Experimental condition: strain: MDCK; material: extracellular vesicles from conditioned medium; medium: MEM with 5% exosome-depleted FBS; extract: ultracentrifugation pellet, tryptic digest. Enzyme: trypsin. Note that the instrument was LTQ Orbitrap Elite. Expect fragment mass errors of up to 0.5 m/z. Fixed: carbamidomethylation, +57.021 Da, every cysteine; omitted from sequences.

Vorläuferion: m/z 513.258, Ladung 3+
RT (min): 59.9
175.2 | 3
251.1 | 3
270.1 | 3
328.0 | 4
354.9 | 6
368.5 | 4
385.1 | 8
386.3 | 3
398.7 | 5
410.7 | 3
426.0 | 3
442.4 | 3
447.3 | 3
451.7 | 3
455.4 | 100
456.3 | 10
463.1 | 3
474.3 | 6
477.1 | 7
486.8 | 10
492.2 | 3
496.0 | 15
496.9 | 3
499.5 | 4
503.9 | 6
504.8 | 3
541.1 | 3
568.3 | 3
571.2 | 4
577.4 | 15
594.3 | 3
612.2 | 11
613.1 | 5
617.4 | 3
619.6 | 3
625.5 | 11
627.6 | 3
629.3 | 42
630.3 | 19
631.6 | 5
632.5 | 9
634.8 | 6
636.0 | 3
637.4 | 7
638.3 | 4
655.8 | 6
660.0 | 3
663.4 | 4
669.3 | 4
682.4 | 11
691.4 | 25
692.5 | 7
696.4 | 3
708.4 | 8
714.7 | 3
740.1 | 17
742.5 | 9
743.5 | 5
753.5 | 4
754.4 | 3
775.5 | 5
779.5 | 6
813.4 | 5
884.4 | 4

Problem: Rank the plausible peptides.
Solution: RLDEDLAAYCRR
How sure: confident
Alternative assignments: none

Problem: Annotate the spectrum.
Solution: y1 at 175.2; b2 at 270.1; y7++ at 455.4; y9++ at 577.4; b5-NH3 at 612.2; b5-NH3 isotope at 613.1; b5 at 629.3; b5 isotope at 630.3; y10++ at 634.8; b11++ or y11-H2O++ at 682.4; y11++ at 691.4; y5-NH3 at 708.4; b6 at 742.5; b6 isotope at 743.5; b7 at 813.4; b8 at 884.4

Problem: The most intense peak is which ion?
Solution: The peak at m/z 455.4 is the ion y7++, which here means the last 7 residues (LAAYCRR), charge 2+.

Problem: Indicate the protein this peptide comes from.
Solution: 2',3'-cyclic-nucleotide 3'-phosphodiesterase (A0A8C0P7S6), residues 102 to 113; it is shared, with other genes numbering 2.

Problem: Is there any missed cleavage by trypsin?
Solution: The count is 2, after R1 and R11.

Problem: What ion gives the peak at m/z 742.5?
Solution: m/z 742.5 represents b6, namely the first 6 residues (RLDEDL), charge 1+.